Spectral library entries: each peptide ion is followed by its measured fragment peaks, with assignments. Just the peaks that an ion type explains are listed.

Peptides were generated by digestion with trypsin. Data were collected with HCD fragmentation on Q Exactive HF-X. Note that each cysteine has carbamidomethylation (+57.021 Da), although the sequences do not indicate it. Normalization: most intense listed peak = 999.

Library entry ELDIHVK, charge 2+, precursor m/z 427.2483
102.057[220] a1
110.073[574] imm. H
129.104[355] y1-H2O
130.088[326] y1-NH3
147.115[611] y1
201.126[173] int. LD-CO
209.143[147] int. HV-CO
215.142[748] a2
225.126[331] b2-H2O
228.174[54] y2-H2O
229.120[47] int. LD
237.138[434] int. HV
243.137[79] b2
246.184[464] y2
248.669[112] y4 2+
251.154[155] int. IH
306.184[187] y5 2+
340.155[169] b3-H2O
350.223[117] int. IHV
362.726[100] y6 2+
365.234[55] y3-H2O
366.181[619] int. DIH
383.245[794] y3
418.243[749] precursor-H2O 2+
465.252[275] int. DIHV
496.331[384] y4
590.300[283] b5-H2O
593.348[49] y5-H2O
611.359[999] y5
689.367[47] b6-H2O
724.444[75] y6
How sure: 99%

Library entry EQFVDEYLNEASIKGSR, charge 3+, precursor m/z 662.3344
101.073[338] imm. Q
102.057[326] a1
120.083[999] imm. F
136.078[586] imm. Y
230.116[102] a2
240.101[563] b2-H2O
241.083[120] b2-NH3
258.112[409] b2
319.176[227] y3
387.172[590] b3-H2O
408.146[220] int. DEY
481.266[201] y9 2+
537.805[207] y10 2+
619.340[295] y11 2+
647.398[160] y6
674.856[99] y12-H2O 2+
683.863[217] y12 2+
718.431[207] y7
741.376[784] y13 2+
790.908[273] y14 2+
847.477[164] y8
864.448[298] y15 2+
961.522[534] y9
1074.604[170] y10
How sure: 99%

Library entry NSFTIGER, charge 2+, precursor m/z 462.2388
102.057[41] imm. E
120.083[493] imm. F
143.120[275] int. IG-CO
158.094[46] y1-NH3
171.115[64] int. IG
174.090[398] a2
175.121[281] y1
184.074[47] b2-H2O
187.147[77] int. TI-CO
202.085[301] b2
207.115[139] int. SF-CO
215.143[34] int. TI
221.131[39] int. FT-CO
235.111[44] int. SF
249.126[49] int. FT
331.143[97] b3-H2O
332.126[69] b3-NH3
344.161[65] y3-NH3
349.156[135] b3
361.188[489] y3
396.211[60] y7-H2O 2+
432.193[44] b4-H2O
433.175[44] b4-NH3
457.247[35] y4-NH3
474.273[422] y4
575.322[999] y5
704.376[44] y6-H2O
722.392[668] y6
791.417[37] y7-H2O
809.425[155] y7
How sure: 99%

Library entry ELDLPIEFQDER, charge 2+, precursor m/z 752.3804
102.057[40] a1
120.083[108] imm. F
175.121[84] y1
215.142[318] a2
225.126[195] b2-H2O
243.137[237] b2
304.165[157] y2
340.154[378] b3-H2O
340.193[50] int. PIE
358.165[390] b3
517.258[190] y8 2+
694.324[107] y5
823.370[159] y6
936.454[80] y7
1033.508[999] y8
1146.594[64] y9
1261.622[105] y10
How sure: 99%